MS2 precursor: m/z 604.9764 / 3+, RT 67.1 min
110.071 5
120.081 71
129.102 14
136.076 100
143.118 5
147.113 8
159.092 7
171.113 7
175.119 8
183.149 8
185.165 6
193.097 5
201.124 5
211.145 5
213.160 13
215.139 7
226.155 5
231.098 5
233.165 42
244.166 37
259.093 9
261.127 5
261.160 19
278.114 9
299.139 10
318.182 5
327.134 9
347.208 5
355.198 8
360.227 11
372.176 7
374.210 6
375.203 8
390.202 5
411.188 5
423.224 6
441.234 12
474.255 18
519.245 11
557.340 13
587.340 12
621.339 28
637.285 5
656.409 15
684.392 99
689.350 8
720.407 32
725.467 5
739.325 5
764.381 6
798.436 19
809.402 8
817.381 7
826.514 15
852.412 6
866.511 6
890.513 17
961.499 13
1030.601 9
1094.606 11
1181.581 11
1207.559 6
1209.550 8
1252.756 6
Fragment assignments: 147.113 is y1, 244.166 is y2, 474.255 is y4, 587.340 is y5, 684.392 is y6, 798.436 is y7, 961.499 is y8, 1181.581 is y10, 261.160 is b2, 390.202 is b3, 519.245 is b4, 689.350 is b6, 852.412 is b7, 129.102 is y1-H2O, 226.155 is y2-H2O, 355.198 is y3-H2O, 1209.550 is b10-NH3, 233.165 is a2, 183.149 is int PL-CO, 211.145 is int PL, 215.139 is int LT, 231.098 is int TE, 259.093 is int EE, 278.114 is int YN, 299.139 is int YY-CO, 327.134 is int YY, 372.176 is int IEE, 441.234 is int PLTE, 120.081 is immonium F, 136.076 is immonium Y
Interpretation: FIEEIGYYNPLTEPK (very high)
Precursor mass error: +5.1 ppm; Matched intensity: 66%
Looks chimeric with: IGFGLVTVM(ox)VR (2+, m/z 604.35): 171.113 is b2, 175.119 is y1, 318.182 is b3, 375.203 is b4, 621.339 is y5, 720.407 is y6, 890.513 is y8, 1094.606 is y10

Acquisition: Protease for the digest: trypsin. Mass spectrometer used: Orbitrap Exploris 480.